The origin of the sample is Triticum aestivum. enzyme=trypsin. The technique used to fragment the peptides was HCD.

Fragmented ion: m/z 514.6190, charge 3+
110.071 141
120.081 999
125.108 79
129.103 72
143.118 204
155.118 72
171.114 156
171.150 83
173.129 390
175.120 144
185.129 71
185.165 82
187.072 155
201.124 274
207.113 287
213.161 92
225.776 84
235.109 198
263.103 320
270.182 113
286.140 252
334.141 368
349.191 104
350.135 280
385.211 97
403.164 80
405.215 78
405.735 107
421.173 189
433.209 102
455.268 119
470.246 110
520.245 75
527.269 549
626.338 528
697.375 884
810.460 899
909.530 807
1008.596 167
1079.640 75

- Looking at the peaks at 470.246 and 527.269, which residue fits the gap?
  The two peaks differ by 57.023; this matches glycine (G), residue mass 57.021.

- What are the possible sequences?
  #1 LSFDAVVLAVGHSAR, 99%

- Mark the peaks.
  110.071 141 H immonium
120.081 999 F immonium
125.108 79 unknown
129.103 72 unknown
143.118 204 internal AV-CO
155.118 72 unknown
171.114 156 internal AV
171.150 83 unknown
173.129 390 a2
175.120 144 y1
185.129 71 internal LA
185.165 82 internal VL-CO
187.072 155 internal DA
201.124 274 b2
207.113 287 internal SF-CO
213.161 92 internal VL
225.776 84 unknown
235.109 198 internal SF
263.103 320 internal FD
270.182 113 internal AVV
286.140 252 internal DAV
334.141 368 internal FDA
349.191 104 y7 2+
350.135 280 internal SFD
385.211 97 internal DAVV
403.164 80 unknown
405.215 78 unknown
405.735 107 y8 2+
421.173 189 internal SFDA
433.209 102 internal FDAV
455.268 119 y9 2+
470.246 110 y4
520.245 75 unknown
527.269 549 y5
626.338 528 y6
697.375 884 y7
810.460 899 y8
909.530 807 y9
1008.596 167 y10
1079.640 75 y11